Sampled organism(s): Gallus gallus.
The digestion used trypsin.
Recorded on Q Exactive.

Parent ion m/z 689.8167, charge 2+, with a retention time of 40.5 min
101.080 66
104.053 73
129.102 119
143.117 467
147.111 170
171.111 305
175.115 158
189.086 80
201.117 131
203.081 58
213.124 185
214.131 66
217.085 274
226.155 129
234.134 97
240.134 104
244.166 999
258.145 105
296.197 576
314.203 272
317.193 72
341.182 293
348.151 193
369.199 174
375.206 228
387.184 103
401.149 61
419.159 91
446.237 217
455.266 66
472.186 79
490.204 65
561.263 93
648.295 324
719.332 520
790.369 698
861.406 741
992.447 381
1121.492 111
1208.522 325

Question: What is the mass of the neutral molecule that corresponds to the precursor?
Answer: 1377.619 Da [(m/z − 1.00728) × 2].

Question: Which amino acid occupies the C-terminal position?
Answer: Residue: arginine (R).

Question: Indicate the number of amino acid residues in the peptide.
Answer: 14 residues.

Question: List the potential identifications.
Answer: AVSEMAAASDEAAR
Chance of being right: 99%

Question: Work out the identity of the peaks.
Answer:
y9 861.41
y8 790.37
y7 719.33
a2 143.12
y10 992.45
y12 1208.52
y6 648.30
b2 171.11
y4 446.24
y11 1121.49
b3 258.15
b3-H2O 240.13
b4 387.18
y5 561.26
internal SEMA 419.16
immonium M 104.05
y3 317.19

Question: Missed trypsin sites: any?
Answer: None present.

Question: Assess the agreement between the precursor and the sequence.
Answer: Calculated m/z 689.8170 implies an error of -0.4 ppm.

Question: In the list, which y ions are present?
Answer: y3, y4, y5, y6, y7, y8, y9, y10, y11 and y12.

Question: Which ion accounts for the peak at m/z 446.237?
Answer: The ion observed at m/z 446.237 is y4. It represents the last 4 residues (EAAR), charge 1+.